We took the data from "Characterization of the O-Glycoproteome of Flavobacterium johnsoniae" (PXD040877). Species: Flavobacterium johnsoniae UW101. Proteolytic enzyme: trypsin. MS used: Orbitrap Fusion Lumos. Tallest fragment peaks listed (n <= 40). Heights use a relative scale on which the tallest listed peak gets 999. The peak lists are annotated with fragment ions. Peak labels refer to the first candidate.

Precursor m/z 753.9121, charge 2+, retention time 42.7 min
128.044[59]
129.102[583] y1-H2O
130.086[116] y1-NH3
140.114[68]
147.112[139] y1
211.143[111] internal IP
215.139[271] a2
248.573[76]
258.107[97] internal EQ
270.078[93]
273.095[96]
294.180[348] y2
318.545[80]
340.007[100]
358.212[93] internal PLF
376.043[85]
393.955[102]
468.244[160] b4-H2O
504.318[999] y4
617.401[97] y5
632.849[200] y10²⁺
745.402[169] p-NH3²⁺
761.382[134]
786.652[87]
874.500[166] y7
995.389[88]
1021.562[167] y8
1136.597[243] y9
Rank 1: EIKDFEQIPLFK - confident
Theoretical neutral mass: 1505.8130 Da
Explained intensity: 79%
Measured neutral mass: 1505.810 Da